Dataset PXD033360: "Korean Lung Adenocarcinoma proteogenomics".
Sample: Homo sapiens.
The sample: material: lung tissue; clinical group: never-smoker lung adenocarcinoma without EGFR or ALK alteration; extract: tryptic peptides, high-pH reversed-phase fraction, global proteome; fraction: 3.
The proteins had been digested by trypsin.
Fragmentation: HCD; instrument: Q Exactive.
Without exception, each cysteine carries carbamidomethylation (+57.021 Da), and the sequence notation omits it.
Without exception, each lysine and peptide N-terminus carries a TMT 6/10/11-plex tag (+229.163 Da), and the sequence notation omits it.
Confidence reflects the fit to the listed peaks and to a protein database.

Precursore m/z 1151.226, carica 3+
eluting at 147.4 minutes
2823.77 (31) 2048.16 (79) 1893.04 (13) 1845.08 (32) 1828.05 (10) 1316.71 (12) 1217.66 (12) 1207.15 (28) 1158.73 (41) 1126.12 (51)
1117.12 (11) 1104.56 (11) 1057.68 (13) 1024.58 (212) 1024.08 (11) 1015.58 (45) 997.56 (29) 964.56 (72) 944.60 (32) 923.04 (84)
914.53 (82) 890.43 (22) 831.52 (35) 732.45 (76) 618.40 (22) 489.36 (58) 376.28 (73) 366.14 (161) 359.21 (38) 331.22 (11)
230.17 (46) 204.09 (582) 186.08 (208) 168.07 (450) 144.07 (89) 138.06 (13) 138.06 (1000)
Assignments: 376.28 (y1 +K); 489.36 (y2 +L); 618.40 (y3 +E); 732.45 (y4 +N); 831.52 (y5 +V); 944.60 (y6 +L); 1057.68 (y7 +L); 1158.73 (y8 +T); 359.21 (b1 +E); 331.22 (a1); 138.06 (HexNAc fragment oxonium); 144.07 (HexNAc fragment oxonium); 168.07 (HexNAc-2H2O oxonium); 186.08 (HexNAc-H2O oxonium); 204.09 (HexNAc oxonium); 366.14 (HexHexNAc oxonium); 923.04 (Y0^2+); 1024.58 (Y1^2+); 1126.12 (Y2^2+); 1207.15 (Y3^2+); 1845.08 (Y0); 2048.16 (Y1); 230.17 (intact tag)
Putative IDs:
1. EVNDTLLVNELK with an N-glycan of about 1607 Da, composition not settled [90%]
Neutral mass: 3450.656 Da